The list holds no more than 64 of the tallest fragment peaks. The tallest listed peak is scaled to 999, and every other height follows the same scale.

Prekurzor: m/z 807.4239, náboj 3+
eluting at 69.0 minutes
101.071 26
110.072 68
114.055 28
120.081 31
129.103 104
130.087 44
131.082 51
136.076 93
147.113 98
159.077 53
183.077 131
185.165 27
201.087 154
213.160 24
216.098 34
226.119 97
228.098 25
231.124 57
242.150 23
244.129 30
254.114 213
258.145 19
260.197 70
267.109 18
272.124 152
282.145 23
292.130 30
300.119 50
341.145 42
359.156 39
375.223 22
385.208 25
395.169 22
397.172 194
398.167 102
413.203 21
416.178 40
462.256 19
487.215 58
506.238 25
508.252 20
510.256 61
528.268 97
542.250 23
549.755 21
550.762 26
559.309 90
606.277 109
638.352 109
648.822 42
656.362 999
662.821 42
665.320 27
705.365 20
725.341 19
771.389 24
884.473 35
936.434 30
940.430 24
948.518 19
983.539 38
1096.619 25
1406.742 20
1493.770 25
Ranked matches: {"(+42.01)-ASASGAMAKHEQILVLDPPSDLK": "confident"}
Modified residues: acetylation on the N-terminus | Precursor mass error: +3.4 ppm | Explained intensity: 83% | Bonds covered: 18 of 22 | Precursor neutral mass: 2419.250 Da | Residues the ladder does not order: M7-E11
Marked peaks: y6 = 656.362; b3-H2O = 254.114; internal DPPS = 397.172; b2 = 201.087; b3 = 272.124; b2-H2O = 183.077; y6-H2O = 638.352; b12++ = 606.277; y1-H2O = 129.103; b5-H2O = 398.167; y1 = 147.113; y5 = 559.309; y2 = 260.197; immonium H = 110.072; internal PPSDL = 510.256; b6 = 487.215; internal SA = 159.077; internal SA-CO = 131.082; internal PSD = 300.119; y1-NH3 = 130.087; b13++ = 662.821; b4-H2O = 341.145; b5 = 416.178; b4 = 359.156; y9 = 983.539; y8 = 884.473; internal ASG = 216.098; b10-H2O = 936.434; a3 = 244.129; b1 = 114.055; internal LV-CO = 185.165; immonium Q = 101.071; y10 = 1096.619; internal LV = 213.160; y7 = 771.389; internal PPS = 282.145; internal QI = 242.150; b11++ = 542.250; internal HEQ = 395.169; y3 = 375.223; internal PSDL = 413.203; internal HEQI = 508.252; y4 = 462.256; internal HE = 267.109

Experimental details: The sample was prepared from Mus musculus. The protein sample was treated with trypsin for digestion. Peptides were fragmented with HCD.